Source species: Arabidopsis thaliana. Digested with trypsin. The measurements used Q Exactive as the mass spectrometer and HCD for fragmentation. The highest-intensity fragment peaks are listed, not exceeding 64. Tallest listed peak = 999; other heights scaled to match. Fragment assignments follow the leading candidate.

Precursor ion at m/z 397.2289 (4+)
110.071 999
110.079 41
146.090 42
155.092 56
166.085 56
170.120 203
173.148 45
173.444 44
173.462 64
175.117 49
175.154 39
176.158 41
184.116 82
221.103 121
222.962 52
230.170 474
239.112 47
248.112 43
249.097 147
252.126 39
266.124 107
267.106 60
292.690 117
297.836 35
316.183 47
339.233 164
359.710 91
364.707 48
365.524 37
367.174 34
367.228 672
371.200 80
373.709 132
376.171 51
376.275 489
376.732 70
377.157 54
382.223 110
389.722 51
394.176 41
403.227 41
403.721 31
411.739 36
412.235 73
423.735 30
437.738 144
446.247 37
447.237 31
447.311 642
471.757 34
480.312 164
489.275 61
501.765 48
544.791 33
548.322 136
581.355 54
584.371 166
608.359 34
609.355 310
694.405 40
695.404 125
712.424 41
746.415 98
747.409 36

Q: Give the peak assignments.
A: {"y1 +K(tmt)": 376.28, "y2 +A": 447.31, "y3 +H": 584.37, "y3^2": 292.69, "y4 +Q": 712.42, "y6^2 +HQ": 489.28, "b1 +(tmt)-H": 367.23, "b1^2": 184.12, "b2 +L": 480.31, "b3 +E": 609.36, "b4 +H": 746.42, "b4^2": 373.71, "b5^2 +Q": 437.74, "b6^2 +Q": 501.77, "y4-NH3": 695.40, "y5-NH3^2": 412.24, "y7-H2O^2": 544.79, "b4-H2O^2": 364.71, "a1": 339.23, "a3": 581.36, "int(EH-CO)": 239.11, "int(EH-H2O)": 249.10, "int(HQ)": 266.12, "int(EH)": 267.11, "imm(H)": 110.07, "intact tag": 230.17}

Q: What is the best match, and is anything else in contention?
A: (tmt)-HLEHQQHAK(tmt)
Est. probability: 0.99